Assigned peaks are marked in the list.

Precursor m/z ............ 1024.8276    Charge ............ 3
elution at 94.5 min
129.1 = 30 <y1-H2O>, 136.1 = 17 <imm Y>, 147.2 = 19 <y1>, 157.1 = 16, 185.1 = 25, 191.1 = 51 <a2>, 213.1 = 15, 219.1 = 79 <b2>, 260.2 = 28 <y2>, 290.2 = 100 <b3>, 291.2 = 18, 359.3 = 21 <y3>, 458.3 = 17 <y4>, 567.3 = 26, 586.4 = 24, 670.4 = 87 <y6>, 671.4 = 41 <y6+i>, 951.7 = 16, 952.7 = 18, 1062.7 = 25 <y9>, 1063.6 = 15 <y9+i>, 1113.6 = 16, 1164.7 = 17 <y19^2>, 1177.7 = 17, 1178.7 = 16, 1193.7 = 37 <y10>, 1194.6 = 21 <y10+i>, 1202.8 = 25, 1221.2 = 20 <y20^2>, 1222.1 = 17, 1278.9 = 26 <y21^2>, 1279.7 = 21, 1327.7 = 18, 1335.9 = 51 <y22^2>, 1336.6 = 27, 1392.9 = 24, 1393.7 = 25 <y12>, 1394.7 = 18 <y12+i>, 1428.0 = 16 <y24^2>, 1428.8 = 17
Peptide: AFALNDLDDYEKHFTVMNYDPDVVLK - very high
Formula: C140H206N32O44S; Calculated monoisotopic mass: 3071.4586 Da; Precursor error: +0.8 ppm; Explained intensity: 68%; Bond coverage: 14 of 25; Protein: Tubulin--tyrosine ligase-like protein 12 (TTLL12, Q14166); Measured neutral mass: 3071.461 Da; Residues the ladder does not order: A1-F2, D8-F14, T15-V16, N18-D20, P21-D22

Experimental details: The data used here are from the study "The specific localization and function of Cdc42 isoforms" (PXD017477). The origin of the sample is Homo sapiens. Sample conditions: strain: HEK; material: cell lysate; extract: GFP-Trap immunoprecipitation, on-bead trypsin/LysC digest; time: 2 days after transfection. Protein cleavage by trypsin. Run on Orbitrap Fusion, fragmented with HCD. Fragments were measured at unit resolution, so match them within 0.5 m/z.